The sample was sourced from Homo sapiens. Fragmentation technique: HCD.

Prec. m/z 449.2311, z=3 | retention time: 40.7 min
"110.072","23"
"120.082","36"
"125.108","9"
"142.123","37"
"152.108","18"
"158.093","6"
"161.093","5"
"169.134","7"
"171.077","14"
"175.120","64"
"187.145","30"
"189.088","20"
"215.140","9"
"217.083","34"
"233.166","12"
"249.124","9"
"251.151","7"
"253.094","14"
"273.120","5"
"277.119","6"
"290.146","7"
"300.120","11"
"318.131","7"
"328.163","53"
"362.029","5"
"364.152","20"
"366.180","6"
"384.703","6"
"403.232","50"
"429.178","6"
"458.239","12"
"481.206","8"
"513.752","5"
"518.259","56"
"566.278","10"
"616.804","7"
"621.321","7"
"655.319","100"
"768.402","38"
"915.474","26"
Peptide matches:
- LTSEFIHDIDR: 99%
Mods: none
Mass error: +3.0 ppm
Matched intensity: 88%
Protein's organism: Homo sapiens
Residues whose order the peaks leave open: S3-E4
Annotation:
imm. H	110.072
imm. F	120.082
y1-NH3	158.093
int TS-CO	161.093
int TS-H2O	171.077
y1	175.120
a2	187.145
int TS	189.088
b2	215.140
int SE	217.083
int EF-CO	249.124
int IH	251.151
int HD	253.094
y2-NH3	273.120
int EF	277.119
y2	290.146
int TSE-H2O	300.120
int TSE	318.131
y5++	328.163
int SEF	364.152
int IHD	366.180
y6++	384.703
y3	403.232
y7++	458.239
int HDID	481.206
y8-H2O++	513.752
y4	518.259
y9++	566.278
y10++	616.804
y5	655.319
y6	768.402
y7	915.474